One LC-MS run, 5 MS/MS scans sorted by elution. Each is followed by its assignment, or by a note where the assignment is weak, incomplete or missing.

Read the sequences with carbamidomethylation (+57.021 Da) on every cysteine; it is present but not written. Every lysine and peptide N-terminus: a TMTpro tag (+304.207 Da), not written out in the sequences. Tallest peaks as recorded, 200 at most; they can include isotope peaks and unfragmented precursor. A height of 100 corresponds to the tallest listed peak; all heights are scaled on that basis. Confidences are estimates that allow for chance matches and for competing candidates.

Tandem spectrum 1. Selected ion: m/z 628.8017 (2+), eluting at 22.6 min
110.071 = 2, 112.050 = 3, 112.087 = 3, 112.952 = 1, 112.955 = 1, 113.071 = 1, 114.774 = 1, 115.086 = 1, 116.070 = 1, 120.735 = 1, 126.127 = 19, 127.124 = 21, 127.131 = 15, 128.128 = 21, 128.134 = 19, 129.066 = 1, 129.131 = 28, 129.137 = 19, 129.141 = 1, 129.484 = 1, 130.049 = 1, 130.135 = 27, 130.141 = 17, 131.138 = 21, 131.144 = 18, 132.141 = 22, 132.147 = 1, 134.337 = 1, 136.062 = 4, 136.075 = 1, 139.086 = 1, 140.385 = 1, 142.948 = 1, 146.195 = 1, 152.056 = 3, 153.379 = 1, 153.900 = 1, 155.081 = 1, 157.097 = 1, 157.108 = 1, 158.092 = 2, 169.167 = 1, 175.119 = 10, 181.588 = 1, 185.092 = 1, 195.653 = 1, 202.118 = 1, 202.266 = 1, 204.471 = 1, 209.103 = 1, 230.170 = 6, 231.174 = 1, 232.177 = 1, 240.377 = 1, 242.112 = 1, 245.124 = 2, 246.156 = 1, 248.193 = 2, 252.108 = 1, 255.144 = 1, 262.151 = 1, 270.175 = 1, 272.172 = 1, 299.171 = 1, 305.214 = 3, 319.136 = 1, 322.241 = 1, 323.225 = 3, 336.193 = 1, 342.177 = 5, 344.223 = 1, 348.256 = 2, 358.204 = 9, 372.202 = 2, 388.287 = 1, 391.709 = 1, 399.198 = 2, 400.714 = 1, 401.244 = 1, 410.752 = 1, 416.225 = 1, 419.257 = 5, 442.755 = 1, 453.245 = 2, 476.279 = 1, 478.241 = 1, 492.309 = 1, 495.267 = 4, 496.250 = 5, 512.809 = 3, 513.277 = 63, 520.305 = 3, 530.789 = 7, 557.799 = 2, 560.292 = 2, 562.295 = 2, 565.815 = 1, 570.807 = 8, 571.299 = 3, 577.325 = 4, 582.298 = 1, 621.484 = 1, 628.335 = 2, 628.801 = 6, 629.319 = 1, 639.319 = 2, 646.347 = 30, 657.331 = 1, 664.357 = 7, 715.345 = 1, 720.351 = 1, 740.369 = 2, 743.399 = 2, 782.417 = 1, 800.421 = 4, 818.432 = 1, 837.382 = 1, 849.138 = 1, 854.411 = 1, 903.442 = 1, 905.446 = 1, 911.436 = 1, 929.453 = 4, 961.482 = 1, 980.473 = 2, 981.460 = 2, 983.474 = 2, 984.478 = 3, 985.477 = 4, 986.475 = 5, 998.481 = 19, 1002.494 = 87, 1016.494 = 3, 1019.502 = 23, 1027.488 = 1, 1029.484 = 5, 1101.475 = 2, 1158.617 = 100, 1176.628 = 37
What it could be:
1. NTGS[Phospho]PGPSR: high
Labelled peaks:
* 175.12 = y1 +R
* 262.15 = y2 +S
* 416.23 = y4 +GP
* 513.28 = y5 +P
* 419.26 = b1 +N
* 520.31 = b2 +T
* 577.33 = b3 +G
* 157.11 = y1-H2O
* 158.09 = y1-NH3
* 245.12 = y2-NH3
* 342.18 = y3-NH3
* 399.20 = y4-NH3
* 495.27 = y5-H2O
* 496.25 = y5-NH3
* 582.30 = y6-H3PO4
* 639.32 = y7-H3PO4
* 740.37 = y8-H3PO4
* 646.35 = b4-H3PO4
* 743.40 = b5-H3PO4
* 800.42 = b6-H3PO4
* 492.31 = a2
* 628.80 = p++
* 242.11 = int(GPS)
* 112.09 = imm(R-NH3)
* 305.21 = whole tag
* 126.13 = reporter
* 127.12 = reporter
* 127.13 = reporter
* 128.13 = reporter
* 128.13 = reporter
* 129.13 = reporter
* 129.14 = reporter
* 129.14 = reporter
* 130.14 = reporter
* 130.14 = reporter
* 131.14 = reporter
* 131.14 = reporter
* 132.14 = reporter
* 132.15 = reporter

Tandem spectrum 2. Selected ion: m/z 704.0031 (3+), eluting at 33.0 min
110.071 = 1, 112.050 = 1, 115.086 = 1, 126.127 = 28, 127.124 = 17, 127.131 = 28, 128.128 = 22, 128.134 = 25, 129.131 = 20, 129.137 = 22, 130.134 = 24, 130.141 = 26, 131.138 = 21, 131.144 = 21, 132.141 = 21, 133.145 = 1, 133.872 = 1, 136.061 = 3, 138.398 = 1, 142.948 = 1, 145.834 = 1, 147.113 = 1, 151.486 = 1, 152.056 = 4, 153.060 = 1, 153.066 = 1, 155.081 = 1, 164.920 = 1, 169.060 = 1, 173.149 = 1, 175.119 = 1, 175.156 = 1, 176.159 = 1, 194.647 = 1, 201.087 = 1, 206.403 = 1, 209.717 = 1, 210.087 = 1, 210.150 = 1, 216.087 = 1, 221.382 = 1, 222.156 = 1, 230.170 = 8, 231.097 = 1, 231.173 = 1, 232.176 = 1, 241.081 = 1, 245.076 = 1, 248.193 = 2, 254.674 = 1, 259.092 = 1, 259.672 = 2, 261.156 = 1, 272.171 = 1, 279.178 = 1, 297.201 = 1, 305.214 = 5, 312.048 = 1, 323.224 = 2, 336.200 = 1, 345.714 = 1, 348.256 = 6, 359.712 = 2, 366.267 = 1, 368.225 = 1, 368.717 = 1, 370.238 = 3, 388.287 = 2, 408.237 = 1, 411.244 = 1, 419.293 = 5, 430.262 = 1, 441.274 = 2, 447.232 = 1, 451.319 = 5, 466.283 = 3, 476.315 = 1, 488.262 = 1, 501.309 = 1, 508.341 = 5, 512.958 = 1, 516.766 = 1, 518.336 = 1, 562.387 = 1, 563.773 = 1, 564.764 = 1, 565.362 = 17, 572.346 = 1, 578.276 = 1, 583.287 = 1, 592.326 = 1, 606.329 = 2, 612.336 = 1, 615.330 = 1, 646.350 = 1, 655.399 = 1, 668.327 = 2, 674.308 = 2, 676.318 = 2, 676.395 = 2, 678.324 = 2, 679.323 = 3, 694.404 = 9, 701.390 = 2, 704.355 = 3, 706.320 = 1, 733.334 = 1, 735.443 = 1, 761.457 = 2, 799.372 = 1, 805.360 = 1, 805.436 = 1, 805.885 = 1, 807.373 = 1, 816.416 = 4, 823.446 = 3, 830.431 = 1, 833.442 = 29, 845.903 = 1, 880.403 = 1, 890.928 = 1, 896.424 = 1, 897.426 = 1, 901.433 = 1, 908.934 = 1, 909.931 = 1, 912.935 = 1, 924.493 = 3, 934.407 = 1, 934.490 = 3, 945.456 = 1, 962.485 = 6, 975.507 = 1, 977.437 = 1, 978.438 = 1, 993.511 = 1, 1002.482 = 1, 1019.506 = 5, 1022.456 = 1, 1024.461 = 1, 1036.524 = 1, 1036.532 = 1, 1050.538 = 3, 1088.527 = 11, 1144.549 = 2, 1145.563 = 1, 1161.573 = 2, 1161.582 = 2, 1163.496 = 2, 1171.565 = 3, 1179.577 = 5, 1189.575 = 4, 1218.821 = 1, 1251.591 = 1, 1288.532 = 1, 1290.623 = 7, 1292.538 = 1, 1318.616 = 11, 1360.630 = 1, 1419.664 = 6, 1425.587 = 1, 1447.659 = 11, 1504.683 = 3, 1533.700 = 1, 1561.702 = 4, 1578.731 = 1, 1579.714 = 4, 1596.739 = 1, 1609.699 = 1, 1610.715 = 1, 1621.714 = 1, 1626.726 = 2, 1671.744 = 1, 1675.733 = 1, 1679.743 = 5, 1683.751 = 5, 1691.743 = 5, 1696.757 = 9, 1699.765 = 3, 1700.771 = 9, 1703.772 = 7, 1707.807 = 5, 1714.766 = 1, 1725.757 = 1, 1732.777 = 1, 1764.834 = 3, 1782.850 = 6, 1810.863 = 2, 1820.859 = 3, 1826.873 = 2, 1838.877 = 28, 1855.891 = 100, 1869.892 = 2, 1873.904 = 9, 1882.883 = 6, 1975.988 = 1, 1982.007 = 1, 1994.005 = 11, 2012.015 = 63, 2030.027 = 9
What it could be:
1. GRAEDEGS[Phospho]TEEGGK: high
Labelled peaks:
* 451.32 = y1 +K
* 508.34 = y2 +G
* 254.67 = y2++
* 565.36 = y3 +G
* 694.40 = y4 +E
* 823.45 = y5 +E
* 924.49 = y6 +T
* 518.34 = b2 +GR
* 259.67 = b2++
* 359.71 = b4++ +AE
* 833.44 = b5 +D
* 962.49 = b6 +E
* 1019.51 = b7 +G
* 676.40 = y4-H2O
* 805.44 = y5-H2O
* 993.51 = y7-H3PO4
* 1050.54 = y8-H3PO4
* 1179.58 = y9-H3PO4
* 501.31 = b2-NH3
* 572.35 = b3-NH3
* 701.39 = b4-NH3
* 816.42 = b5-NH3
* 945.46 = b6-NH3
* 1002.48 = b7-NH3
* 1088.53 = b8-H3PO4
* 1189.58 = b9-H3PO4
* 1318.62 = b10-H3PO4
* 1447.66 = b11-H3PO4
* 1504.68 = b12-H3PO4
* 1561.70 = b13-H3PO4
* 934.49 = a6
* 305.21 = whole tag
* 126.13 = reporter
* 127.12 = reporter
* 127.13 = reporter
* 128.13 = reporter
* 128.13 = reporter
* 129.13 = reporter
* 129.14 = reporter
* 130.13 = reporter
* 130.14 = reporter
* 131.14 = reporter
* 131.14 = reporter
* 132.14 = reporter
* 133.15 = reporter

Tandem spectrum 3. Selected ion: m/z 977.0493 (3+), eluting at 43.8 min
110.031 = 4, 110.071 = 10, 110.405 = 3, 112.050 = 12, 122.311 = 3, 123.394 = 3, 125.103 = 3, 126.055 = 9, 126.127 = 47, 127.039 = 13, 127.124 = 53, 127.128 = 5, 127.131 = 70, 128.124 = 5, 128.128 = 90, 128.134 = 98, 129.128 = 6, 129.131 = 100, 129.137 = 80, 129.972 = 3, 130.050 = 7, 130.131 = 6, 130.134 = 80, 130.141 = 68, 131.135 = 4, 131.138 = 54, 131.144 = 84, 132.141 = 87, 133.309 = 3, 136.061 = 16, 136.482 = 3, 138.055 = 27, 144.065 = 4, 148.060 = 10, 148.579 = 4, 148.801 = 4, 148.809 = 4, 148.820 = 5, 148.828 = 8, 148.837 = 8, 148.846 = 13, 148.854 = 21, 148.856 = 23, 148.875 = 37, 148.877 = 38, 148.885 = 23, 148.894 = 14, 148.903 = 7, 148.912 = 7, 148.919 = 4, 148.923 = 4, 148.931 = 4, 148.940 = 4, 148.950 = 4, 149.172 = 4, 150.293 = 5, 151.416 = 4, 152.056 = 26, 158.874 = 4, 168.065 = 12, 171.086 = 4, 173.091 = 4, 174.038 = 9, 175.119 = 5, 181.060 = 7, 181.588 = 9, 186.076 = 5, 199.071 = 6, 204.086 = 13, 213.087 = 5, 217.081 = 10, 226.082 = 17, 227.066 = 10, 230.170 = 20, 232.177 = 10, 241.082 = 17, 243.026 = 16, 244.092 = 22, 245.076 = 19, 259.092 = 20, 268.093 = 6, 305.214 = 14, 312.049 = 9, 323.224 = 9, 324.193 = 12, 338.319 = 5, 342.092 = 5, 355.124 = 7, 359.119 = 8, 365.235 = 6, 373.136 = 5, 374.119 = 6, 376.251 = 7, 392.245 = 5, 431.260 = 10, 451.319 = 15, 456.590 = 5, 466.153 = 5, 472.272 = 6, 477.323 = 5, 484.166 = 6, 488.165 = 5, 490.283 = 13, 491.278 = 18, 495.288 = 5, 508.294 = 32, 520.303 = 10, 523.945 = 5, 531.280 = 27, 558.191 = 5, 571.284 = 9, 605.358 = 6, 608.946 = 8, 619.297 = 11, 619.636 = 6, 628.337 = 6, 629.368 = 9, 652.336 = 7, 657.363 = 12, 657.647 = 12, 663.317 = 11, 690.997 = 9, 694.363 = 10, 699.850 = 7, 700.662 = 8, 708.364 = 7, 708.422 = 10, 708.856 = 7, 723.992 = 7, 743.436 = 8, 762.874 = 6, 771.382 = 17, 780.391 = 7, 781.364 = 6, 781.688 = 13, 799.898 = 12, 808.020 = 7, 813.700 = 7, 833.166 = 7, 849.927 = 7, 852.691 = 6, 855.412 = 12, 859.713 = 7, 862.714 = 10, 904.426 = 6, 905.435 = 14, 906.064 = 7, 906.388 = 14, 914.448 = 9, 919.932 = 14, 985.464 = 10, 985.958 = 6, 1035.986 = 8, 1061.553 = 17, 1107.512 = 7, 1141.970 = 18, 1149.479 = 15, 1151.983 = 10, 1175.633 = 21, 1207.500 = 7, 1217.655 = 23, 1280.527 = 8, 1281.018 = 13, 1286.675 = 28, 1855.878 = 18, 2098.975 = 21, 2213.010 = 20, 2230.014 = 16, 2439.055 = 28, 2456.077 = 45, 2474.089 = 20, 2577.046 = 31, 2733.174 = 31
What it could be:
1. ADRLEGDRS[Phospho]EGS[Phospho]GQENENEDEE: fairly high
Labelled peaks:
* 148.06 = y1 +E
* 376.25 = b1 +A
* 491.28 = b2 +D
* 324.19 = b3++ +R
* 1061.55 = b7
* 531.28 = b7++
* 1217.66 = b8 +R
* 130.05 = y1-H2O
* 259.09 = y2-H2O
* 374.12 = y3-H2O
* 629.37 = b3-H2O
* 743.44 = b4-NH3
* 1286.68 = b9-H3PO4
* 708.36 = b10-H3PO4++
* 305.21 = whole tag
* 126.13 = reporter
* 127.12 = reporter
* 127.13 = reporter
* 127.13 = reporter
* 128.12 = reporter
* 128.13 = reporter
* 128.13 = reporter
* 129.13 = reporter
* 129.13 = reporter
* 129.14 = reporter
* 130.13 = reporter
* 130.13 = reporter
* 130.14 = reporter
* 131.14 = reporter
* 131.14 = reporter
* 131.14 = reporter
* 132.14 = reporter

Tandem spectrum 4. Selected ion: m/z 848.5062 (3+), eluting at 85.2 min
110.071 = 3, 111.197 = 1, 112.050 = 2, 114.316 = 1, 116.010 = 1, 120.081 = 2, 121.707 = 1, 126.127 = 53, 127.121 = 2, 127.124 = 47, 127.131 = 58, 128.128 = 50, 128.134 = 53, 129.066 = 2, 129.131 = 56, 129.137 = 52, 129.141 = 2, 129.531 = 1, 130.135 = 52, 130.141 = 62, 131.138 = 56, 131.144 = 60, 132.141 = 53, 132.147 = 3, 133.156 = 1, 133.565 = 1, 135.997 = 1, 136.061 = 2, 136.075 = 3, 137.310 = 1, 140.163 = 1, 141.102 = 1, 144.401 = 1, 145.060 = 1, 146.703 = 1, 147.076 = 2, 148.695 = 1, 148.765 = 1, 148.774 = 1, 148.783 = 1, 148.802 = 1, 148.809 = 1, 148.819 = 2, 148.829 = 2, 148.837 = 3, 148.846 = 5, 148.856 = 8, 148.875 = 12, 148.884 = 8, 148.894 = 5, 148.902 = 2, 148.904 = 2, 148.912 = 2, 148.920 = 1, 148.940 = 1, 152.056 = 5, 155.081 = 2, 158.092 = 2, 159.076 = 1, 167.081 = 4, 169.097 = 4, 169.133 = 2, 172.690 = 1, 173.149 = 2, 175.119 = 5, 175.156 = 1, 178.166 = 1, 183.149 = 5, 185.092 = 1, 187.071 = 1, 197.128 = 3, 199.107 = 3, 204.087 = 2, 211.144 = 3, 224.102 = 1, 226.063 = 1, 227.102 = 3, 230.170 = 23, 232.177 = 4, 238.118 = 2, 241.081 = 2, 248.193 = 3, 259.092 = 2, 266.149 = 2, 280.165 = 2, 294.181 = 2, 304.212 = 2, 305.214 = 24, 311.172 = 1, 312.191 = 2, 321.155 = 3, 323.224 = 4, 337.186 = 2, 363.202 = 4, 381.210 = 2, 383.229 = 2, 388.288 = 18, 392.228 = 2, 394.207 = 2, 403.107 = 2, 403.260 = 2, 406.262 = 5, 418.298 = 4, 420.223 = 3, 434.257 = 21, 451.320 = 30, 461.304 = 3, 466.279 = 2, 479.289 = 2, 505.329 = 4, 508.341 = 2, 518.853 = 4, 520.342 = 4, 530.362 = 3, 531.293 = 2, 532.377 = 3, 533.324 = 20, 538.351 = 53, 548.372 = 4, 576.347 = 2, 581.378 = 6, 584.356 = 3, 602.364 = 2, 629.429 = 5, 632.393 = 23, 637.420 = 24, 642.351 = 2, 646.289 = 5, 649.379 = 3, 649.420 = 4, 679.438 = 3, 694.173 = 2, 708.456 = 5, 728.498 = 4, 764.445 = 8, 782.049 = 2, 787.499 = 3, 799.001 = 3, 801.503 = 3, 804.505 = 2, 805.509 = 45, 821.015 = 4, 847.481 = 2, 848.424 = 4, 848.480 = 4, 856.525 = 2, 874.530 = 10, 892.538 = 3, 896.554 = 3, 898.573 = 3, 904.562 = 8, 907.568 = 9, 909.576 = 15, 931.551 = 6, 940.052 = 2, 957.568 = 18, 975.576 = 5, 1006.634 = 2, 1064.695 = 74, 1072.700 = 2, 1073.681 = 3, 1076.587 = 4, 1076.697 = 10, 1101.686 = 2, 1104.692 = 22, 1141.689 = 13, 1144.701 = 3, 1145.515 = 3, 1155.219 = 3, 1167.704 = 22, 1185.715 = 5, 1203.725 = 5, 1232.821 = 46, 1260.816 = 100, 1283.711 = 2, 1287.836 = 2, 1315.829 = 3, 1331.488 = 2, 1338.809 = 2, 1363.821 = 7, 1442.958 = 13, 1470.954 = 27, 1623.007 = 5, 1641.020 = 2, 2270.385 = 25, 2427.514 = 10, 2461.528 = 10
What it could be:
1. EVVKPVPITS[Phospho]PAVSK: medium
2. EVVKPVPIT[Phospho]SPAVSK: very low
The fragments leave the site open.
Labelled peaks, taking the likeliest candidate:
* 451.32 = y1 +K
* 538.35 = y2 +S
* 637.42 = y3 +V
* 708.46 = y4 +A
* 805.51 = y5 +P
* 403.26 = y5++
* 642.35 = y9++
* 434.26 = b1 +E
* 533.32 = b2 +V
* 632.39 = b3 +V
* 1064.70 = b4 +K
* 581.38 = b5++ +P
* 1260.82 = b6 +V
* 679.44 = b7++ +P
* 1470.95 = b8 +I
* 520.34 = y2-H2O
* 787.50 = y5-H2O
* 874.53 = y6-H3PO4
* 975.58 = y7-H3PO4
* 1185.72 = y9-H3PO4
* 907.57 = y12-H3PO4++
* 1006.63 = y14-H3PO4++
* 1641.02 = b10-H3PO4
* 821.02 = b10-H3PO4++
* 406.26 = a1
* 505.33 = a2
* 1232.82 = a6
* 1442.96 = a8
* 141.10 = int(PA-CO)
* 169.10 = int(PA)
* 169.13 = int(PV-CO)
* 183.15 = int(PI-CO)
* 197.13 = int(PV)
* 211.14 = int(PI)
* 294.18 = int(PVP)
* 312.19 = int(PIT)
* 530.36 = int(KP)
* 532.38 = int(VK)
* 629.43 = int(VKP)
* 728.50 = int(VVKP)
* 305.21 = whole tag
* 126.13 = reporter
* 127.12 = reporter
* 127.12 = reporter
* 127.13 = reporter
* 128.13 = reporter
* 128.13 = reporter
* 129.13 = reporter
* 129.14 = reporter
* 129.14 = reporter
* 130.14 = reporter
* 130.14 = reporter
* 131.14 = reporter
* 131.14 = reporter
* 132.14 = reporter
* 132.15 = reporter
* 133.16 = reporter

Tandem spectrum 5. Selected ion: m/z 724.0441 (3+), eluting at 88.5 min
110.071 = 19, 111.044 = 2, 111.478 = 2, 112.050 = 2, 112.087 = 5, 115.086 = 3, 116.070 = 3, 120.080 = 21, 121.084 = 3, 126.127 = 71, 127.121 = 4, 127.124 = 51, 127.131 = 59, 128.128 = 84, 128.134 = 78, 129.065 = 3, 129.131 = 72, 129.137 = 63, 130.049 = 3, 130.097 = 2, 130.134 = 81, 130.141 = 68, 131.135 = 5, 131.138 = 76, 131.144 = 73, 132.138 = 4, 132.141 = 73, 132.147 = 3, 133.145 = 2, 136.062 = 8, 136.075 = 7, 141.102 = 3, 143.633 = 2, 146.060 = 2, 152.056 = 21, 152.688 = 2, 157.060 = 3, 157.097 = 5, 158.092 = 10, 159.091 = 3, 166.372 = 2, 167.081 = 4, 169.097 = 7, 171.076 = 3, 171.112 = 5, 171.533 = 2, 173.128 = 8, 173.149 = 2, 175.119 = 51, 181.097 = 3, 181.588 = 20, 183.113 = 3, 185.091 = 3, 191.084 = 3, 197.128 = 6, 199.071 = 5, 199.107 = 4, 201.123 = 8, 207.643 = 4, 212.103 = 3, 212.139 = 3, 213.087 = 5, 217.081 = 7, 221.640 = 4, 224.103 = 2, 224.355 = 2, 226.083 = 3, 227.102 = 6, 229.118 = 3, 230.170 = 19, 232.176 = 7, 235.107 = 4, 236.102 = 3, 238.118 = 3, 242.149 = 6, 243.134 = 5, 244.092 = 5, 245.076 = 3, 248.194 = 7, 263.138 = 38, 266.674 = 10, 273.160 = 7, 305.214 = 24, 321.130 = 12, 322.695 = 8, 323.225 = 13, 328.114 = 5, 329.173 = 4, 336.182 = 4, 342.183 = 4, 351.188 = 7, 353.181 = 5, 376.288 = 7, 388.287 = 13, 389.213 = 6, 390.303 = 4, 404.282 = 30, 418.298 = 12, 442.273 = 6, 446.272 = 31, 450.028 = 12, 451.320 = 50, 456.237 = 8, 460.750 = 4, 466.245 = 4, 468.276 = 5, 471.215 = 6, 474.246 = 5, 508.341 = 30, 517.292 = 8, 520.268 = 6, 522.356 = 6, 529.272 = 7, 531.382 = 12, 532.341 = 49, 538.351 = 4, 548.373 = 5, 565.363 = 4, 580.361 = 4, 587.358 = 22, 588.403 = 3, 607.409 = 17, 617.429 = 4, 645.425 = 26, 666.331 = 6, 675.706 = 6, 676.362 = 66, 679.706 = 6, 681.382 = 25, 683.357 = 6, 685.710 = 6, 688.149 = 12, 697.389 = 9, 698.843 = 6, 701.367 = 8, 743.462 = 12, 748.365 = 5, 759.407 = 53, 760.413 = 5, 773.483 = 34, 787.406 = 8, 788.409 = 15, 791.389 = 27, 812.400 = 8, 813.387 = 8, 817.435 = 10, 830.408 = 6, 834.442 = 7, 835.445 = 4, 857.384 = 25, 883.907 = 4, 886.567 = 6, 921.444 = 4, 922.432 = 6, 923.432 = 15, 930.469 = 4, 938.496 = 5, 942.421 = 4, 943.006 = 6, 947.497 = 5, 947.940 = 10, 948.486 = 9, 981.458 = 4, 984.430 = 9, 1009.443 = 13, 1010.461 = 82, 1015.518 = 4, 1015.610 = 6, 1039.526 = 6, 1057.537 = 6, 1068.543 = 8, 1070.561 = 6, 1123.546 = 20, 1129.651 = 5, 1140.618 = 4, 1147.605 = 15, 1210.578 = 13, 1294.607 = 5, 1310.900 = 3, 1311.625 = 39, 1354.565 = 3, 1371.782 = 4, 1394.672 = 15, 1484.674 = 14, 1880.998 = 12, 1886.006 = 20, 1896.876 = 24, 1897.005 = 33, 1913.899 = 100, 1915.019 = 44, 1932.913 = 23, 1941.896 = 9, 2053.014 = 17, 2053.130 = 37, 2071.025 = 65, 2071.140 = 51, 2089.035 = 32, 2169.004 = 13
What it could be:
1. VQIQLENLESS[Phospho]VRDR: low
2. VQIQLENLES[Phospho]SVRDR: very low
The fragments leave the site open.
Labelled peaks, taking the likeliest candidate:
* 175.12 = y1 +R
* 273.16 = y4++ +VRD
* 404.28 = b1 +V
* 532.34 = b2 +Q
* 645.43 = b3 +I
* 773.48 = b4 +Q
* 886.57 = b5 +L
* 1015.61 = b6 +E
* 1129.65 = b7 +N
* 1371.78 = b9 +LE
* 158.09 = y1-NH3
* 701.37 = y6-H3PO4
* 351.19 = y6-H3PO4++
* 830.41 = y7-H3PO4
* 1057.54 = y9-H3PO4
* 529.27 = y9-H3PO4++
* 376.29 = a1
* 617.43 = a3
* 112.09 = imm(R-NH3)
* 305.21 = whole tag
* 126.13 = reporter
* 127.12 = reporter
* 127.12 = reporter
* 127.13 = reporter
* 128.13 = reporter
* 128.13 = reporter
* 129.13 = reporter
* 129.14 = reporter
* 130.13 = reporter
* 130.14 = reporter
* 131.14 = reporter
* 131.14 = reporter
* 131.14 = reporter
* 132.14 = reporter
* 132.14 = reporter
* 132.15 = reporter
* 133.15 = reporter

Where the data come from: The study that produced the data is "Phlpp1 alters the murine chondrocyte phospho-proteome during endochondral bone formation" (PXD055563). The sample derives from Mus musculus. Experimental condition: material: chondrocytes; extract: phosphopeptide enriched (Fe-NTA); fraction: 08. The sample was digested using trypsin. Spectrometer: Orbitrap Fusion Lumos.